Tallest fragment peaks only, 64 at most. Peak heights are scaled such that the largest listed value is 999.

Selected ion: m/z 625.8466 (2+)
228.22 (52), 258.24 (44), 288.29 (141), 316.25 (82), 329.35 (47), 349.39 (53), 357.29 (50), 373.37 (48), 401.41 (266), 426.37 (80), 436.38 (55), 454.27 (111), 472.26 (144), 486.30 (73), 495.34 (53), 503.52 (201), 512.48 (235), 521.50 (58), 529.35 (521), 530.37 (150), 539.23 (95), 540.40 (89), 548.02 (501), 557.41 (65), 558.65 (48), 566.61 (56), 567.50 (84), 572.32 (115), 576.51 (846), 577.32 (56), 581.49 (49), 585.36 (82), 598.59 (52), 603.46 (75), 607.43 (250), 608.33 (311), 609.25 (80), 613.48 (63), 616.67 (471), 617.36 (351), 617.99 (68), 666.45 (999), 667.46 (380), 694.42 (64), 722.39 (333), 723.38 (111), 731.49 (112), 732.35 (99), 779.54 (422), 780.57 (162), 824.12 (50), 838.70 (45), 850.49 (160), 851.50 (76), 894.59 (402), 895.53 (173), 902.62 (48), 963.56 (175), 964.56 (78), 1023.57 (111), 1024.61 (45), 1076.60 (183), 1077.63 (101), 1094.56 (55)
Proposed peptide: VGAEDIHQLLR [firm]
Mods: none; Matched intensity: 73%; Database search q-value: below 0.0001; Measured neutral mass: 1249.679 Da; Residues the ladder does not order: none
Fragment ions:
y_5+ 666.45
y_10++ 576.51
y_4+ 529.35
y_9++ 548.02
p-H2O++ 616.67
y_6+ 779.54
y_7+ 894.59
y_5+ isotope 667.46
b_7+ 722.39
y_3+ 401.41
y_8++ 512.48
y_8-H2O++ 503.52
b_10+ 1076.60
b_9+ 963.56
y_7+ isotope 895.53
y_6+ isotope 780.57
b_8+ 850.49
y_4+ isotope 530.37
b_5+ 472.26
y_2+ 288.29
b_5-H2O+ 454.27
b_7+ isotope 723.38
y_8+ 1023.57
b_6+ 585.36
b_9+ isotope 964.56
b_8+ isotope 851.50
a_6+ 557.41
a_7+ 694.42
y_9+ 1094.56
b_3+ 228.22
b_4+ 357.29
a_4+ 329.35
y_8+ isotope 1024.61

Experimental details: Species listed for the study: Bathymodiolus thermophilus and Bathymodiolus azoricus. Sample conditions: material: gill tissue. Digested with trypsin. Fragment masses are of low resolution, good to about 0.5 m/z.